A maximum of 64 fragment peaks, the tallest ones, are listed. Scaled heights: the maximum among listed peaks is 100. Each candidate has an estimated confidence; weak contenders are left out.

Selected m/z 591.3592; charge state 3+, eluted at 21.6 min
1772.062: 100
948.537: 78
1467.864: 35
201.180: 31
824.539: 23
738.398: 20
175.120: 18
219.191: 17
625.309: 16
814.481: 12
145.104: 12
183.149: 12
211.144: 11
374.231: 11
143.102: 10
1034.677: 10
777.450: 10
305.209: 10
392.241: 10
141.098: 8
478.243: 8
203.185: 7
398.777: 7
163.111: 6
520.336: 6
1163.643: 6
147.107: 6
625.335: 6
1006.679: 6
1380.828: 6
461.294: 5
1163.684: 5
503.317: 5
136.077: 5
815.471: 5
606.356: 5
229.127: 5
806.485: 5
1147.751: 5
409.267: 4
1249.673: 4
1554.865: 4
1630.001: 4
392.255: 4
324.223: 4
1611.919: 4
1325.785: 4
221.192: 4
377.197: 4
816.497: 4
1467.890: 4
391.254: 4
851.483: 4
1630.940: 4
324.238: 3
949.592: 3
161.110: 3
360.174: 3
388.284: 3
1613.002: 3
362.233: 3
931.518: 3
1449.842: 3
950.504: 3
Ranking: {"[iTRAQ8plex]-SK[iTRAQ8plex]PIIFTMAR": "99%"}
Modifications: an iTRAQ 8-plex tag on the N-terminus and an iTRAQ 8-plex tag on K2 | Elemental formula: C67[13C]14H138N20[15N]2O19S | Monoisotopic mass: 1771.0640 Da | Precursor mass error: -4.6 ppm | Intensity explained: 51% | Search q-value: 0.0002
Assigned peaks: y1 175.120 | y2-NH3 229.127 | whole tag 305.209 | y3-NH3 360.174 | y3 377.197 | b1 392.241 | b3^2 461.294 | y4 478.243 | y5 625.309 | y6 738.398 | b2 824.539 | y7 851.483 | y8-NH3 931.518 | y8 948.537 | a4 1006.679 | b4 1034.677 | b5 1147.751 | y9 1380.828 | p 1772.062

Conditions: Biological source: Arachis hypogaea. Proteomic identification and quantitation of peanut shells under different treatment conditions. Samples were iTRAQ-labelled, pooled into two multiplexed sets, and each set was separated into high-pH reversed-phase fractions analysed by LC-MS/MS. The peptides result from digestion with trypsin. Analysis was carried out on TripleTOF 5600.